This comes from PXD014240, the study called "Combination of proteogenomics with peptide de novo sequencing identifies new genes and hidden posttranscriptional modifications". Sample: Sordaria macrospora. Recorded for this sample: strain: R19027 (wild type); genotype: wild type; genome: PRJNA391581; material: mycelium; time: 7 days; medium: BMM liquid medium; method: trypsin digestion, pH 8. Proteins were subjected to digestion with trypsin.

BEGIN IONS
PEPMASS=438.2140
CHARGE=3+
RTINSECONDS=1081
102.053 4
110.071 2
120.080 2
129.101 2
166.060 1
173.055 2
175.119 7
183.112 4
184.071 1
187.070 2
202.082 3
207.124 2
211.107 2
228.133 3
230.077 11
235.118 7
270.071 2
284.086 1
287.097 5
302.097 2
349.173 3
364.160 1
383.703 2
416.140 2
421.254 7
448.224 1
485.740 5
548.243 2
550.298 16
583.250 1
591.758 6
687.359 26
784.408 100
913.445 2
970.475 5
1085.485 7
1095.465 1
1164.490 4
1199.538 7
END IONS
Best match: INDGEPHEFVR, 0.99
Modified residues: none; Chemical formula: C57H85N17O19; Theoretical neutral mass: 1311.6208 Da; Precursor mass error: -0.5 ppm; Explained intensity: 90%; Bond coverage: 9 of 10; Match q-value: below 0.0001; Order taken from the database: F9-V10
Peak assignments: imm H (110.071), imm F (120.080), DG internal (173.055), y1 (175.119), GE internal (187.070), ND-CO internal (202.082), PH-CO internal (207.124), b2-NH3 (211.107), b2 (228.133), ND internal (230.077), PH internal (235.118), DGE-H2O internal (284.086), NDG internal (287.097), DGE internal (302.097), EPH internal (364.160), y6-H2O++ (383.703), NDGE internal (416.140), y3 (421.254), y7-H2O++ (448.224), y8++ (485.740), y4 (550.298), y10-NH3++ (591.758), y5 (687.359), y6 (784.408), y7 (913.445), y8 (970.475), y9 (1085.485), y10 (1199.538)